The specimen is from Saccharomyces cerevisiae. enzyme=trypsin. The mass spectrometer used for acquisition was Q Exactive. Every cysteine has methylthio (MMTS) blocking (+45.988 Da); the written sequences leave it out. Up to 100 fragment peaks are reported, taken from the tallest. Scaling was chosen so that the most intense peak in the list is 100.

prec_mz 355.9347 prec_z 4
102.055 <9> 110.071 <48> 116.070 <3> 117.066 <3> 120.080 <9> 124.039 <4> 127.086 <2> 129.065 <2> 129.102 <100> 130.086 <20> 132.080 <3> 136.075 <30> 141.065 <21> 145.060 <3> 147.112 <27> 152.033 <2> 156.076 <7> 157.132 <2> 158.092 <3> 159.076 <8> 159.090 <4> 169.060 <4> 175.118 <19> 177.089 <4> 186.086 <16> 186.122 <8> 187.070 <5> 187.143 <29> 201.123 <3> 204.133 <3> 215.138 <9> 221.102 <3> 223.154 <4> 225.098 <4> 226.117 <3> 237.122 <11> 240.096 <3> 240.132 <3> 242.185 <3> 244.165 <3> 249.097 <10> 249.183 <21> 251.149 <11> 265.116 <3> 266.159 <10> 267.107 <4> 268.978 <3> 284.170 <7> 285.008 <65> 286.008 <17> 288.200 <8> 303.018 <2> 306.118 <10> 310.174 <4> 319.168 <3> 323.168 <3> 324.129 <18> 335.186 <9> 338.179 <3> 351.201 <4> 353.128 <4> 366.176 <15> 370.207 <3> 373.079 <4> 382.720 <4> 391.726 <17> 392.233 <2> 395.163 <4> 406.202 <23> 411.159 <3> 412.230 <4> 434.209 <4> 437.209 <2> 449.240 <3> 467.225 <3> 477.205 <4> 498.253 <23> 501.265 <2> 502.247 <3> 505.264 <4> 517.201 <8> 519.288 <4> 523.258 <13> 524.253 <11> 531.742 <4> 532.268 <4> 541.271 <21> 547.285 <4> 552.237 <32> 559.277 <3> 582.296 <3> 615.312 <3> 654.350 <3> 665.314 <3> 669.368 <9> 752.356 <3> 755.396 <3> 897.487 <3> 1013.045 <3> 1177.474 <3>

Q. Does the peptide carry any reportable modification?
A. No modifications to list.

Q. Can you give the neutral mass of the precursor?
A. 1419.710 Da; that is (m/z − 1.00728) times 4.

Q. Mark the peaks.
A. 147.112 y1+ +K | 284.170 y2+ +H | 412.230 y3+ +Q | 541.271 y4+ +E | 669.368 y5+ +K | 335.186 y5++ | 391.726 y6++ +L | 897.487 y7+ +D | 449.240 y7++ | 145.060 b2+ +SG | 411.159 b4+ +EH | 752.356 b7+ +LDL | 129.102 y1-H2O+ | 130.086 y1-NH3+ | 266.159 y2-H2O+ | 523.258 y4-H2O+ | 382.720 y6-H2O++ | 117.066 a2+ | 306.118 GEH-H2O internal | 324.129 GEH internal | 366.176 HLD internal | 395.163 EQH internal | 437.209 GEHL internal | 102.055 Imm-E | 110.071 Imm-H

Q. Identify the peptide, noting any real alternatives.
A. SGEHLDLKEQHK
Reliability: very strong
Alternative assignments: n/a